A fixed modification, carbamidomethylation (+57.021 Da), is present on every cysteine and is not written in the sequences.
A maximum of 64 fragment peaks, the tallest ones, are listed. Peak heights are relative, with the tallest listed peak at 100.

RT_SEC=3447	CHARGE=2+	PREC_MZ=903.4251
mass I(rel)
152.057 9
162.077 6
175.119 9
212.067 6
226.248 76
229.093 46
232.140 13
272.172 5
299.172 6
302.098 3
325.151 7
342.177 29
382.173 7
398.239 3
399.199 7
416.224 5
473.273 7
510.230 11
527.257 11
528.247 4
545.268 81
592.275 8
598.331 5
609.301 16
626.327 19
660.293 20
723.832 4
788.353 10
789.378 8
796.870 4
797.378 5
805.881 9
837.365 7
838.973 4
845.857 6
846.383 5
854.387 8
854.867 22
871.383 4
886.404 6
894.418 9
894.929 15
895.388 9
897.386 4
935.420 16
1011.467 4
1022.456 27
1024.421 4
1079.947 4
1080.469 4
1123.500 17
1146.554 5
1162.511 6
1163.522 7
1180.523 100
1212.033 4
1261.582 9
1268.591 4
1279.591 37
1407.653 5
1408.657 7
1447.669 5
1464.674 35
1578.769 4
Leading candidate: NNLGQVGTSFQDPSEGR (very strong)
Monoisotopic mass: 1804.8340 Da
Intensity explained: 70%
Bonds covered: 13 of 16
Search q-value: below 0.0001
Measured neutral mass: 1804.836 Da
Residues the ladder does not order: P13-E15
Annotated peaks: y1 175.119; y2 232.140; y5 545.268; y6 660.293; y7 788.353; y8 935.420; y9 1022.456; y10 1123.500; y11 1180.523; y12 1279.591; y13 1407.653; y14 1464.674; y15(2+) 789.378; b2 229.093; b3 342.177; b4 399.199; b5 527.257; b6 626.327; b11 1146.554; b12 1261.582; y5-17 528.247; y11-18 1162.511; y14-18(2+) 723.832; b2-17 212.067; b3-17 325.151; b4-17 382.173; b5-17 510.230; b6-17 609.301; a6 598.331; prec-18(2+) 894.418; internal LGQ 299.172; internal LGQV 398.239; y11-18 13C 1163.522; y13 13C 1408.657

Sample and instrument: Sample origin: Arabidopsis thaliana. Sample details: strain: Col-0; genotype: wild type; material: root; treatment: abscisic acid (ABA); dose: 50 µM; time: 0 min; extract: phosphopeptide enrichment (HAMMOC). The protease here was trypsin. The measurements used Q Exactive as the mass spectrometer and HCD for fragmentation.